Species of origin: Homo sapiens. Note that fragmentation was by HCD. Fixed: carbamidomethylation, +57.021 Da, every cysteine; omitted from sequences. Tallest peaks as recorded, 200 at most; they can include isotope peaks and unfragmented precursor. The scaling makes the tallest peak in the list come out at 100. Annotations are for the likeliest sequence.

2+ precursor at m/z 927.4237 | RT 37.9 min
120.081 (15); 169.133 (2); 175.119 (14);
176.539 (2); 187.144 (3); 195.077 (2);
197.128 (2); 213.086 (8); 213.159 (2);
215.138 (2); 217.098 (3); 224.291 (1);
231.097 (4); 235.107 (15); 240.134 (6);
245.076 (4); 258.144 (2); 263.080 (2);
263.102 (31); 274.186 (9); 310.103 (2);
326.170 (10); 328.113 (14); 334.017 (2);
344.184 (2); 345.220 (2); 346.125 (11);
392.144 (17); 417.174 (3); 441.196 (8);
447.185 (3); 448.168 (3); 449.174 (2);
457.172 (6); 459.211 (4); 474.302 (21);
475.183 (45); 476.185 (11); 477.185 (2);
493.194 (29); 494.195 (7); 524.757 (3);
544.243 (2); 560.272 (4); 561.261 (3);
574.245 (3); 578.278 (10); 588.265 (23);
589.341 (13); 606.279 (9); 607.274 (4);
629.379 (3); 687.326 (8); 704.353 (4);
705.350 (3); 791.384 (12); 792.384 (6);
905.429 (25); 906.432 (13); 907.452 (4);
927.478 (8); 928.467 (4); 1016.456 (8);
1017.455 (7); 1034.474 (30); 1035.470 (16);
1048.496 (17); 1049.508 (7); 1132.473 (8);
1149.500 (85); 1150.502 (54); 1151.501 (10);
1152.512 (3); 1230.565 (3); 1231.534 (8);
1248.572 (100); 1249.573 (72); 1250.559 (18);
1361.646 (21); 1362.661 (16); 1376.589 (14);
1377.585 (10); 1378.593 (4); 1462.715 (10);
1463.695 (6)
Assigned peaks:
* 175.119 = y1
* 274.186 = y2
* 474.302 = y4
* 589.341 = y5
* 704.353 = y6
* 791.384 = y7
* 905.429 = y8
* 1034.474 = y9
* 1149.500 = y10
* 1248.572 = y11
* 1361.646 = y12
* 1462.715 = y13
* 263.102 = b2
* 392.144 = b3
* 493.194 = b4
* 606.279 = b5
* 1016.456 = y9-H2O
* 1230.565 = y11-H2O
* 1231.534 = y11-NH3
* 475.183 = b4-H2O
* 588.265 = b5-H2O
* 687.326 = b6-H2O
* 1132.473 = b10-H2O
* 235.107 = a2
* 578.278 = a5
* 187.144 = int. TI-CO
* 197.128 = int. TI-H2O
* 213.086 = int. ET-H2O
* 213.159 = int. IV
* 215.138 = int. TI
* 231.097 = int. ET
* 245.076 = int. DE
* 326.170 = int. ETI-H2O
* 328.113 = int. DET-H2O
* 344.184 = int. ETI
* 346.125 = int. DET
* 459.211 = int. DETI
* 120.081 = immonium F
* 476.185 = b4-H2O iso1
* 477.185 = b4-H2O iso2
* 494.195 = b4 iso1
* 705.350 = y6 iso1
* 792.384 = y7 iso1
* 906.432 = y8 iso1
* 1017.455 = y9-H2O iso1
* 1035.470 = y9 iso1
* 1150.502 = y10 iso1
* 1151.501 = y10 iso2
* 1152.512 = y10 iso3
* 1249.573 = y11 iso1
* 1362.661 = y12 iso1
Hits:
1. FDETIVDENSDDSIVR, very high, 99%
PTMs: none; Elemental formula: C77H120N20O33; Calculated mass: 1852.8327 Da; Precursor error: +0.1 ppm; Matched intensity: 84%; Backbone bonds with an ion: 13 of 15; Taxon: Homo sapiens; Neutral mass: 1852.833 Da